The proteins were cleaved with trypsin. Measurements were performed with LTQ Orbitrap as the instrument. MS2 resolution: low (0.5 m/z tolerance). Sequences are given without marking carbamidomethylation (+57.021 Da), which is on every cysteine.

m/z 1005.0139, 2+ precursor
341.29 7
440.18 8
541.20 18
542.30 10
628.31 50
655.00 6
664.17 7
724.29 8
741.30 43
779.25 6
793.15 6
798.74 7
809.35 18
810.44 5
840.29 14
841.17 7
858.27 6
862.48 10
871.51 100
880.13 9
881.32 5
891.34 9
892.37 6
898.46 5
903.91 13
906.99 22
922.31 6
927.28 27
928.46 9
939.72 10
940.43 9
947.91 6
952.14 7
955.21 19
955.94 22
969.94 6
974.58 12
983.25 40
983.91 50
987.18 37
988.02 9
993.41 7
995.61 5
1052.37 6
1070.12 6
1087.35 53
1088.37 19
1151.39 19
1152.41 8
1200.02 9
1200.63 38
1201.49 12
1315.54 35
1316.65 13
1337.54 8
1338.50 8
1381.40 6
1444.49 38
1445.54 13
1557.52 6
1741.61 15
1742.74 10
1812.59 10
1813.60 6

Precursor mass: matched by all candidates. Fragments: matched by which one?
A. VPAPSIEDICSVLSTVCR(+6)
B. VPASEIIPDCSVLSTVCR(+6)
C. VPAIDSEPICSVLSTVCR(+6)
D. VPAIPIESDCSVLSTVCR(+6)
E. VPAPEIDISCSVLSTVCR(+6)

Result: A, VPAPSIEDICSVLSTVCR(+6). Counting the matched b and y ions gives 21 for A, 15 for B, 17 for C, 15 for D and 15 for E.

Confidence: 99%
Fragment ions: y15 2+ 871.51, y9 1087.35, y5 628.31, y6 741.30, y12 1444.49, y10 1200.63, y11 1315.54, y8 927.28, y17 2+ 955.94, y16 2+ 906.99, b11-H2O 1151.39, y9 13C 1088.37, y4 541.20, b8 809.35, y15 1741.61, y7 840.29, y12 13C 1445.54, y11 13C 1316.65, y10 13C 1201.49, y15-H2O 2+ 862.48, y16 1812.59, y15 13C 1742.74, y8 13C 928.46, b11-H2O 13C 1152.41, y3 440.18, y6-NH3 724.29, y7 13C 841.17, y2 341.29, b13 1381.40, y16 13C 1813.60, y13 2+ 779.25, y13 1557.52, b9 922.31, b8 13C 810.44